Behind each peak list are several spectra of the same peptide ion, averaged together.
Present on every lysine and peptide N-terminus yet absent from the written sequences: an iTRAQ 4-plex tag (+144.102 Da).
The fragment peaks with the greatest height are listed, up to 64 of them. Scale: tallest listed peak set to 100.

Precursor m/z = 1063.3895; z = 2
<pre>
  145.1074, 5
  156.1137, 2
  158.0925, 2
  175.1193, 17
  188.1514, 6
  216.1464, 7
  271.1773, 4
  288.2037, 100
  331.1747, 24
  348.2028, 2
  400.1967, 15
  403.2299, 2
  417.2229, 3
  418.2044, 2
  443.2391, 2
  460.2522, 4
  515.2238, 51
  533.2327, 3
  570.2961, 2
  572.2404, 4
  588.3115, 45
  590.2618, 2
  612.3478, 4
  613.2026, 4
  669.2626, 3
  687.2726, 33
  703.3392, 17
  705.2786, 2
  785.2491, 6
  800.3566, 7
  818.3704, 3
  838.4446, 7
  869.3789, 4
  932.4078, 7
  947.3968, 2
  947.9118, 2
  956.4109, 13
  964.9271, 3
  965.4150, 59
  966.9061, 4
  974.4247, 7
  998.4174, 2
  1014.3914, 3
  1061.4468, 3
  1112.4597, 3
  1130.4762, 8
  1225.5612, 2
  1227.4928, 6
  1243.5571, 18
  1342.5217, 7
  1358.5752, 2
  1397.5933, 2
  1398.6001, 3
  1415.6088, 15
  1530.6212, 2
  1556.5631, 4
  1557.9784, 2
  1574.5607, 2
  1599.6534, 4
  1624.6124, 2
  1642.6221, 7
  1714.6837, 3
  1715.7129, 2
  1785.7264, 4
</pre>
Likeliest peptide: ADS[Phospho]DGDLS[Phospho]ENDDGAGDLR (firm)
Modifications: phosphorylation on S3 and phosphorylation on S8; Molecular formula: C73[13C]3H122N23[15N]O43P2; Calculated mass: 2124.7644 Da; From protein: A-kinase anchor protein 8 (Akap8, Q9DBR0); Protein's organism: Mus musculus
Annotated peaks: 145.1074 is tag ion, 158.0925 is y1-NH3, 175.1193 is y1, 188.1514 is a1, 216.1464 is b1, 271.1773 is y2-NH3, 288.2037 is y2, 331.1747 is b2, 400.1967 is b3-H3PO4, 403.2299 is y3, 460.2522 is y4, 515.2238 is b4-H3PO4, 570.2961 is y6-H2O, 572.2404 is b5-H3PO4, 588.3115 is y6, 613.2026 is b4, 687.2726 is b6-H3PO4, 703.3392 is y7, 785.2491 is b6, 800.3566 is b7-H3PO4, 818.3704 is y8, 932.4078 is y9, 1061.4468 is y10, 1130.4762 is y11-H3PO4, 1243.5571 is y12-H3PO4, 1358.5752 is y13-H3PO4, 1415.6088 is y14-H3PO4, 1530.6212 is y15-H3PO4

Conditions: Biological source: Mus musculus. Ion dissociation was performed by HCD.